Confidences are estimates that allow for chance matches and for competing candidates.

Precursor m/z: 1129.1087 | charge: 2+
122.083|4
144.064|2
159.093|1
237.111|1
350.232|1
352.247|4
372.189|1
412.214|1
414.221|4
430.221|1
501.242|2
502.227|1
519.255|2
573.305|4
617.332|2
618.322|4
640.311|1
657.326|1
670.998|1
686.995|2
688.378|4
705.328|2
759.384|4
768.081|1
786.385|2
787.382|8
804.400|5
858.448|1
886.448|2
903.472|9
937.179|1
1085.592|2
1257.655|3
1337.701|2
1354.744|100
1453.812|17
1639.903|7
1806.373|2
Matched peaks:
  1354.744 y14
  1453.812 y15
  903.472 b8
  787.382 b7-17
  1639.903 y16
  804.400 b7
  618.322 b6
  688.378 y7
  1085.592 y11
  786.385 b7-18
  501.242 SNLW internal
  1337.701 y14-17
  886.448 b8-17
  617.332 y6
  372.189 GSNL internal
  159.093 Imm-W
ID: VFGSNLWVPATNAIVANSAAVR
ID confidence: 0.90
Modifications: none; Calculated mass: 2256.2015 Da; Observed mass: 2256.203 Da

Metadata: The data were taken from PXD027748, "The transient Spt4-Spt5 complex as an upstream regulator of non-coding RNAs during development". Biological source: Paramecium tetraurelia. Anti-FLAG M2 agarose immunoprecipitation from whole-cell lysates, glycine or 3xFLAG peptide elution; TCEP reduction, MMTS blocking, trypsin digestion; nanoACQUITY RP-18 nano-LC, 160 min ACN gradient, Q Exactive data-dependent MS/MS. Experimental condition: material: whole-cell extract; time: beginning of sexual cycle (meiosis); medium: WGP medium, then starved; extract: anti-FLAG immunoprecipitate. The peptides result from digestion with trypsin. Acquisition instrument: Q Exactive.